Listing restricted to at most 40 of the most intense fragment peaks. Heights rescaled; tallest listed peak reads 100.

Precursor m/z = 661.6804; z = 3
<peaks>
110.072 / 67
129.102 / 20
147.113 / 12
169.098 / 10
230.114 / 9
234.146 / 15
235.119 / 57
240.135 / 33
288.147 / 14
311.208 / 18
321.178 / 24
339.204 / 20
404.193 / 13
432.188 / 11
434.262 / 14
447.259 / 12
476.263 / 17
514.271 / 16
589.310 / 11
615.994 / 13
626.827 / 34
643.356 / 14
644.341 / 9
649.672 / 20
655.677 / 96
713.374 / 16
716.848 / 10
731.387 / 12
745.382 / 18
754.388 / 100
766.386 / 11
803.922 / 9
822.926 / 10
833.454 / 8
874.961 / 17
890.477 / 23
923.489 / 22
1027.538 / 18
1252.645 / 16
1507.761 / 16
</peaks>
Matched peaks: 147.113 is y1, 234.146 is y2, 321.178 is y3, 434.262 is y4, 833.454 is y7, 890.477 is y8, 1027.538 is y9, 514.271 is y9^2+, 1252.645 is y11, 626.827 is y11^2+, 1507.761 is y14, 754.388 is y14^2+, 803.922 is y15^2+, 874.961 is y17^2+, 923.489 is y18^2+, 615.994 is y18^3+, 235.119 is b2, 476.263 is b5, 731.387 is b8, 129.102 is y1-H2O, 745.382 is y14-H2O^2+, 288.147 is b3-H2O, 713.374 is b8-H2O, 716.848 is b14-H2O^2+, 766.386 is b15-H2O^2+, 822.926 is b16-H2O^2+, 655.677 is parent-H2O^3+, 169.098 is int(PA), 240.135 is int(PAA), 339.204 is int(PAAV), 110.072 is imm H
ID: HPAAVPGTPQHGHYVISSK
Reliability: confident
Mods: none
Elemental formula: C89H135N27O25
Precursor mass error: +3.6 ppm
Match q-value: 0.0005

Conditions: Species in the dataset: Nitratidesulfovibrio vulgaris str. Hildenborough and Methanococcus maripaludis S2. Sample conditions: treatment: monoculture; material: whole cells; medium: CCMA medium, anaerobic, 37 °C; time: stationary phase. Cleavage enzyme: trypsin. Setup: Orbitrap Exploris 480, HCD.